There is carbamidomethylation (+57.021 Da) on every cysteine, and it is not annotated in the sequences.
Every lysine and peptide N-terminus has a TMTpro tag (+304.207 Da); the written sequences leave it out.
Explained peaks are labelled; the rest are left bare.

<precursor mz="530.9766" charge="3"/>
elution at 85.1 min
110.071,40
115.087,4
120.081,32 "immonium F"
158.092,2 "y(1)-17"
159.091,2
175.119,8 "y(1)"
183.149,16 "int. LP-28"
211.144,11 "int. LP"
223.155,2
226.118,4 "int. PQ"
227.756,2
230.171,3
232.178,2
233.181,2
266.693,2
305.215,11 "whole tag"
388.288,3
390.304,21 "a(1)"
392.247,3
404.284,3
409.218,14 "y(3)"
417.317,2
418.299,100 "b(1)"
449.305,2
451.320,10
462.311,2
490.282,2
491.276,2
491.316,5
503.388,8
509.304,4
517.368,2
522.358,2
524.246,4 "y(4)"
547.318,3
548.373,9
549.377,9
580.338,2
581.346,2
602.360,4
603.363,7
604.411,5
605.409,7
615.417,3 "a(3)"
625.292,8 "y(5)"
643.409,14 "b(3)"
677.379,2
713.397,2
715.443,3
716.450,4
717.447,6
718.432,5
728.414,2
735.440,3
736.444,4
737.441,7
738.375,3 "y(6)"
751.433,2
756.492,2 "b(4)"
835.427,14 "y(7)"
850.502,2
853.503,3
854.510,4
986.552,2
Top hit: LPQLPITN(+0.98)FSR, very high, 99%
Chemical formula: C67[13C]7H120N16[15N]2O20 | Calculated mass: 1589.9102 Da | Precursor error: -1.4 ppm | Share of listed intensity explained: 57% | From protein: Filamin-A (FLNA, P21333) | Precursor neutral mass: 1589.908 Da | Residues whose order the peaks leave open: P2-Q3, F9-S10

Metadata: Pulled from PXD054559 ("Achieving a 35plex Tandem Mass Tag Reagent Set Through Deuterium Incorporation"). Derived from Homo sapiens. Experimental condition: material: cells. The enzyme used for digestion was trypsin. Fragmented using HCD.